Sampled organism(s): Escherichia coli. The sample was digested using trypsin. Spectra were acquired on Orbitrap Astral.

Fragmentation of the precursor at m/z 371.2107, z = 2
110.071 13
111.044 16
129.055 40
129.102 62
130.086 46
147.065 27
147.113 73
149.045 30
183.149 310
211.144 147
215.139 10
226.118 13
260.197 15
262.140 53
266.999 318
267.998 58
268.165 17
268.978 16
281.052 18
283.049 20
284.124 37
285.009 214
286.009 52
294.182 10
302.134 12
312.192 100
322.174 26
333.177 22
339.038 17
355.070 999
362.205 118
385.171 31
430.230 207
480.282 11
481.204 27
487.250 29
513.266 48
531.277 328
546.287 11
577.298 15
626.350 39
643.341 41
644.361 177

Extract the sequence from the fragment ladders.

The precursor is at m/z 371.2107, its charge is 2+, and its neutral mass is 740.407 Da.

y ions read from the C-terminal end; the starting point is water plus a proton (19.018):
y1 147.113: +128.095 = K
y2 262.140: +115.027 = D
y3 333.177: +71.037 = A
y4 430.230: +97.053 = P
y5 531.277: +101.047 = T
y6 644.361: +113.084 = L/I
From the last y ion to the intact peptide (MH+): 97.05 = P

We read the b series from the N-terminus, starting from a proton (1.007):
b2 211.144: +210.137 = a gap that could be L/I + P
b3 312.192: +101.048 = T
b5 480.282: +168.090 = a gap that could be A + P
Subtract the last b ion from the whole peptide (MH+, less water): 243.12 = a gap that could be D + K, or R + S

Result: PLTPADK, 740.407 Da (calculated). The masses do not tell L from I, so that choice is not read from the ladders.

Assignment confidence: 99%
Interpreted peaks:
y1 147.11
y2 262.14
y3 333.18
y4 430.23
y5 531.28
y6 644.36
b2 211.14
b3 312.19
b5 480.28
y1-H2O 129.10
y1-NH3 130.09
y5-H2O 513.27
y6-H2O 626.35
b3-H2O 294.18
b6-H2O 577.30
a2 183.15
precursor-H2O^2+ 362.21
internal LT 215.14
internal PAD 284.12
internal TPAD 385.17